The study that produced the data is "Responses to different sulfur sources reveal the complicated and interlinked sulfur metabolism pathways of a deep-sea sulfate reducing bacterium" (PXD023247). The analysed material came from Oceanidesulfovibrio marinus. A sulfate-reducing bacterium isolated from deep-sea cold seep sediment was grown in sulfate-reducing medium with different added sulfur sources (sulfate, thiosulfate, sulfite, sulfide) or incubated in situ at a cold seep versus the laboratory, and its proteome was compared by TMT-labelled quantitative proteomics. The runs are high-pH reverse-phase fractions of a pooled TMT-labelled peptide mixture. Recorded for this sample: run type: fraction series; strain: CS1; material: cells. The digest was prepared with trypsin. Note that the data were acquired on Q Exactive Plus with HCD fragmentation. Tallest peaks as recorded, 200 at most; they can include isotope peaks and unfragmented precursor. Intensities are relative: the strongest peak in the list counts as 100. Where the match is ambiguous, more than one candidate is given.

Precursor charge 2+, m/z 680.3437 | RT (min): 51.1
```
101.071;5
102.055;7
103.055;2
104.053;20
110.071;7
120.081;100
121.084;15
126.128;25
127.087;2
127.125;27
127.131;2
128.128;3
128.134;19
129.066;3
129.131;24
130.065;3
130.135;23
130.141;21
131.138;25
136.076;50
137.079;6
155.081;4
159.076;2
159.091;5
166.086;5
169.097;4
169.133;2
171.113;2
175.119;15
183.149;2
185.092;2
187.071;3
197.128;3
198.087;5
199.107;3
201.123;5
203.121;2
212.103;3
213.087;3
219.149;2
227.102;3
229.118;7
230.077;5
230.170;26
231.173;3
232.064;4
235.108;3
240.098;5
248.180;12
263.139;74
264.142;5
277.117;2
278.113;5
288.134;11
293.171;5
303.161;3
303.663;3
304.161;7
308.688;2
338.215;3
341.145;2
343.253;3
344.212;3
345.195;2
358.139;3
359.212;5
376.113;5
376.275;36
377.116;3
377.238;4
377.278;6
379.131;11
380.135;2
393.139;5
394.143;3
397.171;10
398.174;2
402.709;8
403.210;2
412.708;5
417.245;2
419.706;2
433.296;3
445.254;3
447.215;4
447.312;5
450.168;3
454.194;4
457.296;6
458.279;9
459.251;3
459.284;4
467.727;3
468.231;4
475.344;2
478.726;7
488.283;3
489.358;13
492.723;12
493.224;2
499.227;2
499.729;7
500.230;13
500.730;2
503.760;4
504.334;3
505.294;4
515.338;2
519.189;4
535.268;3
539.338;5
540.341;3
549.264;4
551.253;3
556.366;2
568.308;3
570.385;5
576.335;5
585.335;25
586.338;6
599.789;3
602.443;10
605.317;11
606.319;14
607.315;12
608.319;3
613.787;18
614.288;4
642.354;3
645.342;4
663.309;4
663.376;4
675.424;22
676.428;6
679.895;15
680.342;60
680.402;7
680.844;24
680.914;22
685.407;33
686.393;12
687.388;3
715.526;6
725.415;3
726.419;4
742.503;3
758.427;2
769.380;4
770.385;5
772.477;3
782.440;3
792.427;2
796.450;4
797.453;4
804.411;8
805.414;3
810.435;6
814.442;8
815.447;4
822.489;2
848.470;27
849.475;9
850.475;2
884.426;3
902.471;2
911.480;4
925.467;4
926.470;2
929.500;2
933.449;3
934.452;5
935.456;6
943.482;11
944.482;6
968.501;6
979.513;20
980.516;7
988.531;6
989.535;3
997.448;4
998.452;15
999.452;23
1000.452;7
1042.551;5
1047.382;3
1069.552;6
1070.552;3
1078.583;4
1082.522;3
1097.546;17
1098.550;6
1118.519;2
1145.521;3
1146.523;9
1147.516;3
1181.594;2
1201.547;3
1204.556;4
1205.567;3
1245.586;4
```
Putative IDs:
- (tmt)-FQASFTGEPF (high, 99%)
Error: +1.4 ppm | Bonds covered: 8 of 9 | Species: Oceanidesulfovibrio marinus
Assigned peaks: 120.081 is immonium F, 263.139 is y2, 680.342 is precursor^2, 127.125 is reporter, 230.170 is whole tag, 126.128 is reporter, 131.138 is reporter, 680.844 is precursor^2 isotope, 129.131 is reporter, 130.135 is reporter, 130.141 is reporter, 128.134 is reporter, 1097.546 is b8, 121.084 is immonium F isotope, 102.055 is immonium E, 1069.552 is a8, 1098.550 is b8 isotope, 968.501 is b7, 810.435 is b5, 576.335 is b3, 264.142 is y2 isotope, 166.086 is y1, 101.071 is immonium Q, 911.480 is b6, 505.294 is b2, 377.238 is b1, 128.128 is reporter, 782.440 is a5, 231.173 is whole tag isotope, 1070.552 is a8 isotope, 792.427 is b5-18, 127.131 is reporter